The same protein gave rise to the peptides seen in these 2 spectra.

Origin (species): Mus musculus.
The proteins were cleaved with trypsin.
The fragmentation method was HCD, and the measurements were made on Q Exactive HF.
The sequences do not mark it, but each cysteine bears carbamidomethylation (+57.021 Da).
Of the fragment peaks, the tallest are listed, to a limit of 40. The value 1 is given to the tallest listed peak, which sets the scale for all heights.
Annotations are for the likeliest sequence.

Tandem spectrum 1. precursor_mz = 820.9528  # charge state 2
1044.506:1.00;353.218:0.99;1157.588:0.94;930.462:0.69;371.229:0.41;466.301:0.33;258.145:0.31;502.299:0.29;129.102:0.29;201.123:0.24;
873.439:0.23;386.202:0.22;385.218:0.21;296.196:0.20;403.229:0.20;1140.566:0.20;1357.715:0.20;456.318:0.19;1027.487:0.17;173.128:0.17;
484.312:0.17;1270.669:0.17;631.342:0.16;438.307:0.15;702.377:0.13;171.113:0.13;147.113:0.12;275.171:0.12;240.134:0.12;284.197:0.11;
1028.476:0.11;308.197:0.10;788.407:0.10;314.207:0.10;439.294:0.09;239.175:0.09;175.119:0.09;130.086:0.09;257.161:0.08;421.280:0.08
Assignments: y1-H2O at 129.102 | y1-NH3 at 130.086 | y1 at 147.113 | b2 at 171.113 | IS-CO internal at 173.128 | IS internal at 201.123 | y2-H2O at 257.161 | y2-NH3 at 258.145 | y2 at 275.171 | b3 at 284.197 | ISI-H2O internal at 296.196 | ISI internal at 314.207 | b4-H2O at 353.218 | b4 at 371.229 | y3-H2O at 385.218 | y3-NH3 at 386.202 | y3 at 403.229 | a5 at 456.318 | b5-H2O at 466.301 | b5 at 484.312 | y4 at 502.299 | y5 at 631.342 | y6 at 702.377 | y8 at 873.439 | y9 at 930.462 | y10-NH3 at 1027.487 | y10 at 1044.506 | y11-NH3 at 1140.566 | y11 at 1157.588 | y12 at 1270.669 | y13 at 1357.715
Shortlist: {"LGISILNGGNAEVQQK": "secure"}

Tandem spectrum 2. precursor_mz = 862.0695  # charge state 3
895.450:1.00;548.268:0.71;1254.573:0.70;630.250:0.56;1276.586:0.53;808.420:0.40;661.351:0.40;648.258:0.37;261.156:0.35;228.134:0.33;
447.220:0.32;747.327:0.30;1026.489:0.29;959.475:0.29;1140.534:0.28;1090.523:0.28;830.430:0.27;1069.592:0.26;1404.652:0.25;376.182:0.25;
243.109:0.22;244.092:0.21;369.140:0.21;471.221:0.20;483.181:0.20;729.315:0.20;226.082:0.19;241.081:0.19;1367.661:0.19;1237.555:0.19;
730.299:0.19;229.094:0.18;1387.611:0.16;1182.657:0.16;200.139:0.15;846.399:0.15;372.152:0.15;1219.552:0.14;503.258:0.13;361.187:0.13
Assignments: VQ-CO internal at 200.139 | NE-H2O internal at 226.082 | VQ internal at 228.134 | NN internal at 229.094 | b2-H2O at 241.081 | QN internal at 243.109 | NE internal at 244.092 | y2 at 261.156 | NFV internal at 361.187 | b3-H2O at 369.140 | EQN internal at 372.152 | y3 at 376.182 | y4 at 447.220 | VQNE internal at 471.221 | b4-H2O at 483.181 | y5 at 548.268 | b5-H2O at 630.250 | b5 at 648.258 | y6 at 661.351 | b6-H2O at 729.315 | b6-NH3 at 730.299 | b6 at 747.327 | y7 at 808.420 | b7 at 846.399 | y8 at 895.450 | y9 at 1026.489 | y19-H2O++ at 1090.523 | y10 at 1140.534 | y11-NH3 at 1237.555 | y11 at 1254.573 | y12 at 1367.661
Shortlist: {"EEQNFVVQNEINNMSFLTADNK": "secure"}

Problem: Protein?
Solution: Ryanodine receptor 1 (Ryr1, E9PZQ0).